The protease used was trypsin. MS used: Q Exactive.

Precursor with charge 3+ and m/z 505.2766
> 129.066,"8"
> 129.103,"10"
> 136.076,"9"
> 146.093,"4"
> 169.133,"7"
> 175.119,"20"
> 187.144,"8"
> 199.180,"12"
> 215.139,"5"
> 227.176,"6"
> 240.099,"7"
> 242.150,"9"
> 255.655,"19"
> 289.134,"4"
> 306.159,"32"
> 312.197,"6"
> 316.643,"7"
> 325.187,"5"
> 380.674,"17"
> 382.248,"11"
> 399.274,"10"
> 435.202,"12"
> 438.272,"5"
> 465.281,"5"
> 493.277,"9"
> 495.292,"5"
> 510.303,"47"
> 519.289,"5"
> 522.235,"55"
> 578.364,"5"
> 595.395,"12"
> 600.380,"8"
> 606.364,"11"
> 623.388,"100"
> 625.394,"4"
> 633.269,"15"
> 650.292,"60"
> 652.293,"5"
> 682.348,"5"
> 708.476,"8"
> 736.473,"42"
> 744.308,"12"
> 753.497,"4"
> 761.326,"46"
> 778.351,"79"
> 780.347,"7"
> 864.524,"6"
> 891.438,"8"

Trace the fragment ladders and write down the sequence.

Since the precursor at m/z 505.2766 has charge 3+, its neutral mass is 1512.808 Da.

Stepping through the y ions from the C-terminus, beginning from water plus a proton (19.018):
y1 175.119: +156.101 = R
y2 306.159: +131.040 = M
y3 435.202: +129.043 = E
y4 522.235: +87.033 = S
y5 650.292: +128.057 = Q
y6 778.351: +128.059 = Q
y7 891.438: +113.087 = L/I
Difference between MH+ and the last y ion: 622.38 = a stretch that the mass alone does not identify

Take a proton (1.007) as the start and read the b series from the N-terminus:
b? 382.248: +381.241 = a stretch that the mass alone does not identify
b? 510.303: +128.055 = Q
b? 623.388: +113.085 = L/I
b? 736.473: +113.085 = L/I
b? 864.524: +128.051 = Q

The steps fix {381.241}QLLQQSEMR, where a mass stands for residues that they leave open. Leu and Ile weigh the same, so both are written L.

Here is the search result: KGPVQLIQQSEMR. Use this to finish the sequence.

381.241 Da is KGPV, whose residues add up to 381.238.
Its calculated mass is 1512.808 Da, and the precursor gives 1512.808.

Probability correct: 99%
Peaks accounted for:
mz,ion
623.39,b6
778.35,y6
650.29,y5
522.24,y4
510.30,b5
761.33,y6-NH3
736.47,b7
306.16,y2
175.12,y1
255.66,b5++
380.67,y6-H2O++
633.27,y5-NH3
199.18,internal LI-CO
435.20,y3
595.40,a6
382.25,b4
606.36,b6-NH3
242.15,internal QL
493.28,b5-NH3
708.48,a7
891.44,y7
316.64,y5-H2O++
227.18,internal LI
312.20,b6++
864.52,b8
325.19,internal PVQ
438.27,internal PVQL
289.13,y2-NH3